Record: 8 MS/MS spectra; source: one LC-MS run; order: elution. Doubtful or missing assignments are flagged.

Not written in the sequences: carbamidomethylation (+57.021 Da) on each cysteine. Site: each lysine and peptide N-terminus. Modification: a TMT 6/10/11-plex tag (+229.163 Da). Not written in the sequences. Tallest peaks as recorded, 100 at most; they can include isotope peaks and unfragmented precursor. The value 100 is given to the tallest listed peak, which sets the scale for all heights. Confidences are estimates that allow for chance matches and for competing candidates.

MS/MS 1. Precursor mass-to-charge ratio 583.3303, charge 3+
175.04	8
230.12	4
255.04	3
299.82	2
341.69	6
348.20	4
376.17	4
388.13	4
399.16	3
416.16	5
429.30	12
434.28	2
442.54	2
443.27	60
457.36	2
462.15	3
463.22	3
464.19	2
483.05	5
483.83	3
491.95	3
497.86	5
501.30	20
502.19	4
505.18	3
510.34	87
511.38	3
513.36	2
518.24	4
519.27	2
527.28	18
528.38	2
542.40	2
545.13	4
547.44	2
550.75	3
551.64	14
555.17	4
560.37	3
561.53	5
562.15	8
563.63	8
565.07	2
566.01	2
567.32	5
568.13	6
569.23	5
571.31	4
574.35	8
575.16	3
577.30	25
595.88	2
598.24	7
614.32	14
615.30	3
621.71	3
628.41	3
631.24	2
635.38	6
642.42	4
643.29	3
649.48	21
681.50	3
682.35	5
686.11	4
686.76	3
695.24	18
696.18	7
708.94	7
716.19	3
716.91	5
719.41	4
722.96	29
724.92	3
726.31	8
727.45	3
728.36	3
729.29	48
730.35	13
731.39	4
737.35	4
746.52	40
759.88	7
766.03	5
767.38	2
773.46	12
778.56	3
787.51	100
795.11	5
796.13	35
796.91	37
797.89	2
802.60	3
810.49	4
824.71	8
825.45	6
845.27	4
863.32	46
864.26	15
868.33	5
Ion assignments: 175.04 -> y1; 388.13 -> b2; 443.27 -> b6²⁺; 501.30 -> b3 or y8-H2O²⁺; 510.34 -> y8²⁺; 527.28 -> b8²⁺; 577.30 -> parent-H2O³⁺; 598.24 -> y4; 614.32 -> b4; 615.30 -> b4 M+1; 649.48 -> b10²⁺; 695.24 -> y5; 696.18 -> y5 M+1; 722.96 -> b11²⁺; 729.29 -> b5; 730.35 -> b5 M+1; 787.51 -> b12²⁺; 863.32 -> y7; 864.26 -> y7 M+1
Hits: {"SALIDRPAPFFER": "99%"}
Modified residues: only the fixed ones | Share of listed intensity explained: 55% | Cleavage: one end was not made by the enzyme

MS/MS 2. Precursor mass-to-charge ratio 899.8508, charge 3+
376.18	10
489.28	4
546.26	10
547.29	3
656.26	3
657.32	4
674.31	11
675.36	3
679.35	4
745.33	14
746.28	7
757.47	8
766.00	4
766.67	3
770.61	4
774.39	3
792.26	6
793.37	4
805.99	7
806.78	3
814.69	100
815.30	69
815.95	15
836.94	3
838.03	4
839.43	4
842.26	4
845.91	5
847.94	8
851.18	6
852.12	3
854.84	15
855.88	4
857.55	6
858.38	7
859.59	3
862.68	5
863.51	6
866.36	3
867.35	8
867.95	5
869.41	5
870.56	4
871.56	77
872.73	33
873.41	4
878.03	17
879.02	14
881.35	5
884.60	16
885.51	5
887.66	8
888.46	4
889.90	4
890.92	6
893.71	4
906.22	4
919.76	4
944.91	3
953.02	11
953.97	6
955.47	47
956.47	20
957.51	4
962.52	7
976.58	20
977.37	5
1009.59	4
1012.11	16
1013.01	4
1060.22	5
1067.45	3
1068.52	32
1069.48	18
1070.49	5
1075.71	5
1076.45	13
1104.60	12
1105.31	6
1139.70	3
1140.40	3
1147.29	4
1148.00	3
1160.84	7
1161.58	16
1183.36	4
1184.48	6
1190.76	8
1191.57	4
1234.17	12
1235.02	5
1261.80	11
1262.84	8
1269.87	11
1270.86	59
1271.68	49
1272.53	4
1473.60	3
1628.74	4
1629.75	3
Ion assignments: 376.18 -> y1; 489.28 -> y2; 546.26 -> y3; 547.29 -> y3 M+1; 656.26 -> y4-H2O; 657.32 -> y4-NH3; 674.31 -> y4; 675.36 -> y4 M+1; 679.35 -> b4; 745.33 -> y5; 746.28 -> y5 M+1; 757.47 -> b9²⁺; 792.26 -> b5; 793.37 -> b5 M+1; 815.30 -> b10²⁺; 858.38 -> y6; 871.56 -> b11²⁺; 953.02 -> y13²⁺; 955.47 -> y7; 956.47 -> y7 M+1; 976.58 -> b13²⁺; 1009.59 -> y14²⁺; 1012.11 -> b14²⁺; 1068.52 -> y8; 1076.45 -> b15²⁺; 1104.60 -> b16²⁺; 1161.58 -> b17²⁺; 1628.74 -> b10; 1629.75 -> b10 M+1
Hits: {"STCTINYSKDLPLAQGIK with an M+1 precursor": "99%"}
Modified residues: only the fixed ones | Share of listed intensity explained: 41%

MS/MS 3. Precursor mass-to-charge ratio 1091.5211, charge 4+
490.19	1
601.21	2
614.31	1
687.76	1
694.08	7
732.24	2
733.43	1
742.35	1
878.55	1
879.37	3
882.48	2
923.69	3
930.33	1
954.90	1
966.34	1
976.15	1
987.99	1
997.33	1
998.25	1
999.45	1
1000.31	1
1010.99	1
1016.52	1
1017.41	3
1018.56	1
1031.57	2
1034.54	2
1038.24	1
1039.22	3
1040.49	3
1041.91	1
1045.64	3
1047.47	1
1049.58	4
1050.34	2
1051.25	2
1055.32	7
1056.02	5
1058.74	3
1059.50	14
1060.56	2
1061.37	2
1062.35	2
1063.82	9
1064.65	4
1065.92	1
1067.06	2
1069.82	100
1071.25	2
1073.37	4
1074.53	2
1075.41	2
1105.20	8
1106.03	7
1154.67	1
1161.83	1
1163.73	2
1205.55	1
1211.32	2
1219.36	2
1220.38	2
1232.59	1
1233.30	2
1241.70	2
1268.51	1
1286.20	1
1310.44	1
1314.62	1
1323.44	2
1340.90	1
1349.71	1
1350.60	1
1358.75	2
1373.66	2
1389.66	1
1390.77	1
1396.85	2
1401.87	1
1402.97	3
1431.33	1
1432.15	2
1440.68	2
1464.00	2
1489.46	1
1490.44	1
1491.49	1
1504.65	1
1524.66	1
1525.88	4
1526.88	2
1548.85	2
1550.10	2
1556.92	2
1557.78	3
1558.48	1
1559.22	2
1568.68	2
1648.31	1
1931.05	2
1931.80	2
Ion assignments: 601.21 -> b4; 732.24 -> b5; 733.43 -> b5 M+1; 879.37 -> b6; 1040.49 -> y18²⁺; 1049.58 -> b8-H2O; 1051.25 -> y28³⁺; 1241.70 -> y22²⁺; 1358.75 -> y24²⁺
Hits: {"LSGNMFSTGSGNTYAYGVMDSGYRPNLSPEEAYDLGRR with an M+1 precursor": "90%"}
Modified residues: only the fixed ones | Share of listed intensity explained: 7%

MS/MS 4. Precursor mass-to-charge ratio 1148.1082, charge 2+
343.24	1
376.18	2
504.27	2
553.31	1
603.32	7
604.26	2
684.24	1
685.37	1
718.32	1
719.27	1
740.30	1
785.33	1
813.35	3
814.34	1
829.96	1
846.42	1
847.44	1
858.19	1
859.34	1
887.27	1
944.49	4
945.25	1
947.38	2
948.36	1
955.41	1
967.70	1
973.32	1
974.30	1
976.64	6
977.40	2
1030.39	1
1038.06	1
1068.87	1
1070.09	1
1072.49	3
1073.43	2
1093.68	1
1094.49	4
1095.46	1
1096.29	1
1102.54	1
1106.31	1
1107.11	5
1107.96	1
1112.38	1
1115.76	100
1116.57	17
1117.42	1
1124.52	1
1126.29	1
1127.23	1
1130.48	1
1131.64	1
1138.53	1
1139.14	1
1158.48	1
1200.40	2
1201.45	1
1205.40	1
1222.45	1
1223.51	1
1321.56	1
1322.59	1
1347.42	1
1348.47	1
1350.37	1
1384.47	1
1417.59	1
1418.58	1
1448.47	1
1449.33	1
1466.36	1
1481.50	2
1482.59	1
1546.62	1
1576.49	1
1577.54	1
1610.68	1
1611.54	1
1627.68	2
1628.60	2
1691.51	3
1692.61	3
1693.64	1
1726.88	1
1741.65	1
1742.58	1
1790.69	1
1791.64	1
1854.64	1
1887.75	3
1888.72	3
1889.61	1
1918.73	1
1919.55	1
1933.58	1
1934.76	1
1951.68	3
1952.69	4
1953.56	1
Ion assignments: 603.32 -> y3; 604.26 -> y3 M+1; 813.35 -> b5; 814.34 -> b5 M+1; 947.38 -> y6; 948.36 -> y6 M+1; 976.64 -> y14²⁺; 1072.49 -> b7; 1073.43 -> b7 M+1; 1094.49 -> y7; 1095.46 -> y7 M+1; 1481.50 -> y10; 1482.59 -> y10 M+1; 1691.51 -> b12; 1692.61 -> b12 M+1
Hits: {"LPLMECVQM(+15.99)TQDVQK with an M+1 precursor": "99%"}
Modified residues: oxidation on M9 | Share of listed intensity explained: 16%

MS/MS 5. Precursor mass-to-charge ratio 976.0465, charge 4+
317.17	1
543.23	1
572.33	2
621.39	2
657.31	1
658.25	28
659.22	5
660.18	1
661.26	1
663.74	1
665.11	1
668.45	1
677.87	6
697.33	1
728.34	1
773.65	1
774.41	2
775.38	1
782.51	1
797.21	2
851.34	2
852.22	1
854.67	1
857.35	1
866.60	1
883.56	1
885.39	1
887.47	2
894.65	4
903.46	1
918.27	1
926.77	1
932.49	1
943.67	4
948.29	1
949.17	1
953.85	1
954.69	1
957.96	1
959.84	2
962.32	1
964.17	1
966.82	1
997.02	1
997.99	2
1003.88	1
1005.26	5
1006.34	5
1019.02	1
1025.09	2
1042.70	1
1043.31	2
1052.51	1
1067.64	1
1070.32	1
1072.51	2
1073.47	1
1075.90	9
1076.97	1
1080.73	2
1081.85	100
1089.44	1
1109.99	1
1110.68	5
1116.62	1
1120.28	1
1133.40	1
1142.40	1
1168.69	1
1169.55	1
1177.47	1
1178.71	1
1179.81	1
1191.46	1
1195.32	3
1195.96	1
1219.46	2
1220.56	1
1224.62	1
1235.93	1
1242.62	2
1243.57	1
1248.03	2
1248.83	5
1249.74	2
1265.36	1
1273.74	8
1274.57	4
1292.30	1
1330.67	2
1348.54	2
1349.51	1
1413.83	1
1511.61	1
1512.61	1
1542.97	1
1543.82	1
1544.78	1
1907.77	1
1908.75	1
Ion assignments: 658.25 -> b4; 659.22 -> b4 M+1; 677.87 -> b8²⁺; 894.65 -> b18³⁺; 943.67 -> b19³⁺; 1005.26 -> b21³⁺; 1006.34 -> y23³⁺; 1075.90 -> y25-H2O³⁺ or y25-NH3³⁺; 1081.85 -> y25³⁺; 1273.74 -> y21²⁺
Hits: {"SPEDPEKLPIAKPNNAYEFGQIINALSTR with an M+1 precursor": "98%"}
Modified residues: only the fixed ones | Share of listed intensity explained: 60%

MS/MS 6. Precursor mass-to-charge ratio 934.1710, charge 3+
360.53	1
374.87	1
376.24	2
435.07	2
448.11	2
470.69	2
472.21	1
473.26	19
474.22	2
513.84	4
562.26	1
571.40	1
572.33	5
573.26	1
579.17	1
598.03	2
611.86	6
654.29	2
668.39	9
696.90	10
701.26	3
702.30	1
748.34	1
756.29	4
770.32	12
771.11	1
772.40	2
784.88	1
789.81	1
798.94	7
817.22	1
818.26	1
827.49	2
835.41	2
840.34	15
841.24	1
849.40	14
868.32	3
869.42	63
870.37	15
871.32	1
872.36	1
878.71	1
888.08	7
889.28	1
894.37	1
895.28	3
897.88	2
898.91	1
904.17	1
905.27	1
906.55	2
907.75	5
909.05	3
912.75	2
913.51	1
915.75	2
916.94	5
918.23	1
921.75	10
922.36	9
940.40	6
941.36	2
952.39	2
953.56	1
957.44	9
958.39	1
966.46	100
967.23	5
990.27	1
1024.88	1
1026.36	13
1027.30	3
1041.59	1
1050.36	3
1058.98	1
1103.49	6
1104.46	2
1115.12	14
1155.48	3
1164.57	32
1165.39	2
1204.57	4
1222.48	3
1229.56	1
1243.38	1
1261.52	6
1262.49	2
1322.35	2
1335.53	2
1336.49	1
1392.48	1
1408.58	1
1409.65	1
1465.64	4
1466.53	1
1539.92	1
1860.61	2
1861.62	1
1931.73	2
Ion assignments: 435.07 -> y6²⁺; 473.26 -> y2; 474.22 -> y2 M+1; 513.84 -> b7²⁺; 572.33 -> y3; 573.26 -> y3 M+1; 611.86 -> b9²⁺; 668.39 -> b10²⁺; 696.90 -> b11²⁺; 701.26 -> y4; 702.30 -> y4 M+1; 770.32 -> b12²⁺; 772.40 -> y5; 798.94 -> b13²⁺; 840.34 -> b14-H2O²⁺; 849.40 -> b14²⁺; 869.42 -> y6; 870.37 -> y6 M+1; 888.08 -> y15²⁺; 895.28 -> b6; 921.75 -> b15-H2O²⁺; 940.40 -> y7; 941.36 -> y7 M+1; 957.44 -> b16-H2O²⁺; 966.46 -> b16²⁺; 1026.36 -> b7; 1027.30 -> b7 M+1; 1050.36 -> b18²⁺; 1103.49 -> y8; 1104.46 -> y8 M+1; 1115.12 -> b19²⁺ or y19-H2O²⁺; 1155.48 -> b20-H2O²⁺; 1164.57 -> b20²⁺; 1222.48 -> b9; 1261.52 -> y10; 1262.49 -> y10 M+1; 1465.64 -> y12; 1466.53 -> y12 M+1; 1931.73 -> b16
Hits: {"LND(-18.01)GHFMPVLGFGTYAPAEVPK": "85%"}
Modified residues: dehydration on D3 | Share of listed intensity explained: 80%

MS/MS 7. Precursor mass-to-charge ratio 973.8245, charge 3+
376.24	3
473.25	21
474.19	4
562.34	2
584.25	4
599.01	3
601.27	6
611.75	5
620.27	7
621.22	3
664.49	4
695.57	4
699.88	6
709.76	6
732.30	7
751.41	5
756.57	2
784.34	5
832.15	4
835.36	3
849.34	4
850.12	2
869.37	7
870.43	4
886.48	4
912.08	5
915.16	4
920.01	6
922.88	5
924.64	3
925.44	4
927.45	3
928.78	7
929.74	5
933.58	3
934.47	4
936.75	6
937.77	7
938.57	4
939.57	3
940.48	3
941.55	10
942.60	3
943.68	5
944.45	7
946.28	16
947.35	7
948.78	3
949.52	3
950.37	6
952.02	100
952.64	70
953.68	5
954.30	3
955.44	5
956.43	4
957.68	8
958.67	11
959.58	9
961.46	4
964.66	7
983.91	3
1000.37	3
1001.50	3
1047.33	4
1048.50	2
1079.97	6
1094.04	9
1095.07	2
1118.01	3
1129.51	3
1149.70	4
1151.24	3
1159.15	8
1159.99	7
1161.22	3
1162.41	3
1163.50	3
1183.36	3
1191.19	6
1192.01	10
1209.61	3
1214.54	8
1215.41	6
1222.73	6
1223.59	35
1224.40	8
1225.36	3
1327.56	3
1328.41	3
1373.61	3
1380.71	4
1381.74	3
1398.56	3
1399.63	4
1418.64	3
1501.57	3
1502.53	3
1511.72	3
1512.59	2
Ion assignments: 376.24 -> y1; 473.25 -> y2; 474.19 -> y2 M+1; 584.25 -> y3-NH3; 601.27 -> y3; 620.27 -> b3; 621.22 -> b3 M+1; 732.30 -> y4; 835.36 -> b5; 869.37 -> y5; 870.43 -> y5 M+1; 1000.37 -> y6; 1129.51 -> y7-H2O; 1159.15 -> b17²⁺; 1214.54 -> b8; 1215.41 -> b8 M+1; 1327.56 -> b9; 1328.41 -> b9 M+1; 1398.56 -> b10; 1511.72 -> b11; 1512.59 -> b11 M+1
Hits: {"NYISQYSEIAIQMM(+15.99)MHMQPK with an M+2 precursor": "55%", "NYISQYSEIAIQM(+15.99)MMHMQPK with an M+2 precursor": "20%", "NYISQYSEIAIQ(+0.98)M(+15.99)MMHMQPK with an M+1 precursor": "20%"}

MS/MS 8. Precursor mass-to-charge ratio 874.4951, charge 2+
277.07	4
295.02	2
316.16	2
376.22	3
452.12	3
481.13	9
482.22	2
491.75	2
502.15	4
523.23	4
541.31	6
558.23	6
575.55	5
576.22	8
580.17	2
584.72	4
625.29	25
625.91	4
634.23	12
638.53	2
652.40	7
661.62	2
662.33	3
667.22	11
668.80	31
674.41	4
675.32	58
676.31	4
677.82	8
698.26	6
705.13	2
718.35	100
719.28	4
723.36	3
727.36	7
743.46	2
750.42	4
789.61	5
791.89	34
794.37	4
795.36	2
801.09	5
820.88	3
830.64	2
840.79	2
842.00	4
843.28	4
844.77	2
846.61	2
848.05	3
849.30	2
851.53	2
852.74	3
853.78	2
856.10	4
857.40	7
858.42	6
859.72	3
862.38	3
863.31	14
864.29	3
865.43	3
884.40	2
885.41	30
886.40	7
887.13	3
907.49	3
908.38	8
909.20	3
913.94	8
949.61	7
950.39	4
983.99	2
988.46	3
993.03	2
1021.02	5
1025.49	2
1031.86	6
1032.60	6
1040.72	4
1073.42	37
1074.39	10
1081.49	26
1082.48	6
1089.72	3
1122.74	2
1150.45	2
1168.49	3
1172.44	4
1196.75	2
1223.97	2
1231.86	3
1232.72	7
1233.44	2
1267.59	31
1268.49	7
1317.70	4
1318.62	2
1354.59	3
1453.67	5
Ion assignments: 277.07 -> y2-H2O; 295.02 -> y2; 481.13 -> y4; 482.22 -> y4 M+1; 558.23 -> b3-H2O; 576.22 -> b3; 580.17 -> y5; 667.22 -> y6; 675.32 -> b4; 676.31 -> b4 M+1; 857.40 -> a6; 863.31 -> y8; 864.29 -> y8 M+1; 885.41 -> b6; 886.40 -> b6 M+1; 1073.42 -> y10; 1074.39 -> y10 M+1; 1081.49 -> b8; 1082.48 -> b8 M+1; 1168.49 -> b9; 1172.44 -> y11; 1267.59 -> b10; 1268.49 -> b10 M+1; 1354.59 -> b11; 1453.67 -> b12
Hits: {"AQFVPLPVSVSVEF": "99%"}
Modified residues: only the fixed ones | Share of listed intensity explained: 40% | Cleavage: one end was not made by the enzyme

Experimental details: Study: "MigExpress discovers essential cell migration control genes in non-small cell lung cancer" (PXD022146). The sample material stems from Homo sapiens. Sample conditions: material: cultured cells (cell lysate); medium: RPMI with 10% FBS. Proteins were digested with trypsin. Spectra were recorded on Orbitrap Fusion Lumos using CID fragmentation. Low-resolution MS/MS; allow 0.5 m/z on fragment masses.